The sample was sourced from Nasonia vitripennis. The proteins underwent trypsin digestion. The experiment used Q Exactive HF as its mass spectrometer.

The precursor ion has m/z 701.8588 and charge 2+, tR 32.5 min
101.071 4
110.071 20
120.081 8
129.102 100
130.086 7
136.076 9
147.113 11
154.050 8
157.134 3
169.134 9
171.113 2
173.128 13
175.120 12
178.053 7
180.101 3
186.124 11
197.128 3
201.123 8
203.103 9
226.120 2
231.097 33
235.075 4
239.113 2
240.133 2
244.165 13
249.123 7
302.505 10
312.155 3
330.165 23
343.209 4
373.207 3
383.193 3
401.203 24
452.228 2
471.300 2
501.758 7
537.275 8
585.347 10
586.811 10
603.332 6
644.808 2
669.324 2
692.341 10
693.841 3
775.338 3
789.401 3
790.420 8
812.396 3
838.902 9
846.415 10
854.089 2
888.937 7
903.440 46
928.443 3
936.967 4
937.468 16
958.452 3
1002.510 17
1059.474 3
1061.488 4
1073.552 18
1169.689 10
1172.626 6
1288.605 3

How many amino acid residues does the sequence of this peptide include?
Number of residues: 14.

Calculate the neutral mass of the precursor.
Mass (neutral) 1401.703 Da, computed as (m/z − 1.00728) × 2.

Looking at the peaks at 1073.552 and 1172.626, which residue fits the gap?
The difference is 99.074, which corresponds to valine (V), residue mass 99.068.

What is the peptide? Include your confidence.
TEVAVGGWGEGGRK
Match confidence: 99%

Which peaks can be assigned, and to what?
y1-H2O (129.10), y1-NH3 (130.09), y1 (147.11), VA internal (171.11), a2 (203.10), b2 (231.10), b3-H2O (312.16), b3 (330.17), y3-NH3 (343.21), a4 (373.21), b4-H2O (383.19), b4 (401.20), y9 2+ (452.23), y10 2+ (501.76), y11 2+ (537.28), y12 2+ (586.81), y7 (789.40), y8 (846.42), y9 (903.44), y10 (1002.51), y11 (1073.55), y12 (1172.63)

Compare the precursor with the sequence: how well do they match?
Calculated m/z 701.8573 implies an error of +2.1 ppm.

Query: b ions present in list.
b2, b3 and b4.